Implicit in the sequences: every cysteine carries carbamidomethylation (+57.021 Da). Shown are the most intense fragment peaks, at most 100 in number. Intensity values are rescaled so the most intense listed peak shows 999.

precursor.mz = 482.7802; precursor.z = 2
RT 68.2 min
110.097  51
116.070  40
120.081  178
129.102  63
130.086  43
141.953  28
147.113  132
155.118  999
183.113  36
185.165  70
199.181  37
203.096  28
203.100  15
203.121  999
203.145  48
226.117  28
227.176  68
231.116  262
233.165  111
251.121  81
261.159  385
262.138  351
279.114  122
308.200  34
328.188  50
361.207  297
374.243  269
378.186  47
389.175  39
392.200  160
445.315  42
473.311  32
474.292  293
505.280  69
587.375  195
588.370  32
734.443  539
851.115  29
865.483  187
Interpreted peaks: 203.121 a2, 734.443 y6, 261.159 internal FL, 262.138 y2, 361.207 y3, 474.292 y4, 374.243 internal FLL, 231.116 b2, 587.375 y5, 865.483 y7, 120.081 imm(F), 392.200 internal MFL, 147.113 y1, 279.114 internal MF, 233.165 internal FL-CO, 251.121 internal MF-CO, 505.280 internal MFLL, 227.176 internal LL, 129.102 y1-H2O, 328.188 internal LVD, 378.186 b3, 130.086 y1-NH3, 199.181 internal LL-CO, 473.311 internal FLLV
ID: VMFLLVDK
Estimated confidence: 99%
Mods: none
Share of listed intensity explained: 77%
Bonds covered: 7 of 7

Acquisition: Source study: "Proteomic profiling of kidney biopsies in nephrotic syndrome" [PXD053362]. The sample was sourced from Homo sapiens. Experimental condition: material: laser-microdissected kidney biopsy tissue (FFPE); clinical group: idiopathic nephrotic syndrome. Enzymatic digestion was performed using trypsin. Instrument used: Orbitrap Exploris 480. Fragmentation used: HCD.